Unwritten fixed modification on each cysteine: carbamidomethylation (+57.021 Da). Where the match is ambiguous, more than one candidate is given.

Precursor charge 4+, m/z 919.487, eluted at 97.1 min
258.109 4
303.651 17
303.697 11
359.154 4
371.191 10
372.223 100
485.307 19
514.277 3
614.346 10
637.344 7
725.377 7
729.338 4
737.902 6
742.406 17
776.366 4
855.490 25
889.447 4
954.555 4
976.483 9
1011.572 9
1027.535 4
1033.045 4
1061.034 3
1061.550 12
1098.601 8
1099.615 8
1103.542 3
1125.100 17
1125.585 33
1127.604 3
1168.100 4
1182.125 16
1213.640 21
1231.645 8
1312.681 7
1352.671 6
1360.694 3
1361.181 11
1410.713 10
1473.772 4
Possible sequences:
  IKKDPSTAADVFSLPHDQ(deam)LGQLVDSGVIQEIPQK, probability 0.85
  another sequence or form, probability 0.15
PTMs: deamidation on Q18
Formula: C163H264N42O54
Bond coverage: 18 of 33
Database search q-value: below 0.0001
From protein: Maltose/maltodextrin ABC transporter, sugar-binding protein MalX (malX, Q8DT28)
Precursor neutral mass: 3673.919 Da
Residues the ladder does not order: I1-D4, P5-D10, V11-F12, P15-Q18, E30-I31, P32-K34
Fragment assignments:
  372.223 y(3)
  614.346 y(5)
  742.406 y(6)
  855.490 y(7)
  954.555 y(8)
  1011.572 y(9)
  1098.601 y(10)
  1213.640 y(11)
  485.307 b(4)
  1027.535 b(10)
  514.277 b(10)++
  637.344 b(12)++
  1360.694 b(13)
  1473.772 b(14)
  976.483 b(18)++
  1033.045 b(19)++
  1061.550 b(20)++
  1125.585 b(21)++
  1182.125 b(22)++
  1231.645 b(23)++
  1361.181 b(26)++
  1410.713 b(27)++
  725.377 y(6)-NH3
  1352.671 b(26)-NH3++
  258.109 int QE
  359.154 int TAAD
  371.191 int IQE

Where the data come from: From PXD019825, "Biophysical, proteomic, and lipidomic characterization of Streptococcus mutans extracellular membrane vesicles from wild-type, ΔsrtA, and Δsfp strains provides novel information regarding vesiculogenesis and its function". Derived from Streptococcus mutans serotype C. Recorded for this sample: material: cytoplasmic membrane; medium: Terleckyj defined medium; genotype: wild type. Enzyme: trypsin. The instrument was Q Exactive HF.